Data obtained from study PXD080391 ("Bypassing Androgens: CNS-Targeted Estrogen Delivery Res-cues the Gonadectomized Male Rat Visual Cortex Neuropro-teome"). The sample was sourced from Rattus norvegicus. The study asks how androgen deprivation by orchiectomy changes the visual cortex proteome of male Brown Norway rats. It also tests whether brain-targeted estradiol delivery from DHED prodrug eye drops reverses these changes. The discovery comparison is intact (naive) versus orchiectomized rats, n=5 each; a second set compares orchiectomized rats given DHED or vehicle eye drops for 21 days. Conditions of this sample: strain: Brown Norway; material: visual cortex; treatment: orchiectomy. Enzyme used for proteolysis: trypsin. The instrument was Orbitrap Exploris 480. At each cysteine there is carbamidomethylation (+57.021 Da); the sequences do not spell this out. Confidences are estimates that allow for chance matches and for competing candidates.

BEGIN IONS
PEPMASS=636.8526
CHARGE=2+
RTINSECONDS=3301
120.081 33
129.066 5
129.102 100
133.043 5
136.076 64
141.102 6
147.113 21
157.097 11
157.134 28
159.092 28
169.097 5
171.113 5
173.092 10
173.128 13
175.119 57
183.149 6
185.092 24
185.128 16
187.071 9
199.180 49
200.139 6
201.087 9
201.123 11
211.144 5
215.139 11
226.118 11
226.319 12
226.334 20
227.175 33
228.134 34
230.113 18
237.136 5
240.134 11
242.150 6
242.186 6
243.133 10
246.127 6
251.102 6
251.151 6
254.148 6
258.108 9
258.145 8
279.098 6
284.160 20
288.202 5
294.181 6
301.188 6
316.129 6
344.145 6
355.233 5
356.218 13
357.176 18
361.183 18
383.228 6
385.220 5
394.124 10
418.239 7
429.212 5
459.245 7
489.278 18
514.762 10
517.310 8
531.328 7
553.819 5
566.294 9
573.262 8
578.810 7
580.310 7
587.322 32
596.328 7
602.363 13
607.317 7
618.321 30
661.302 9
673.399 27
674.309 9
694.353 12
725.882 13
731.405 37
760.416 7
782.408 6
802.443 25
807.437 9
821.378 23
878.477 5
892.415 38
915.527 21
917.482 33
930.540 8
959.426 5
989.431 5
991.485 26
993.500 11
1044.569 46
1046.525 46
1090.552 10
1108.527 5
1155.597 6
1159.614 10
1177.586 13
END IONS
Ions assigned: 175.119 y(1) +R, 489.278 y(4) +GKE, 618.321 y(5) +E, 731.405 y(6) +I, 917.482 y(7) +W, 459.245 y(7)^2, 1046.525 y(8) +E, 1159.614 y(9) +L, 580.310 y(9)^2, 227.175 b(2) +IL, 356.218 b(3) +E, 514.762 y(8)-18^2, 199.180 a(2), 429.212 int(LEW), 159.092 imm(W)
Best hit: ILEWIEGKER
Certainty: 0.98
Runners-up: n/a
Modifications: none
Calculated mass: 1271.6874 Da
Bonds covered: 7 of 9
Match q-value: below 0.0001
Source protein: Auxilin (Dnajc6, A0A8I6AMT9)
Position in protein: 877-886
Protein's organism: Rattus norvegicus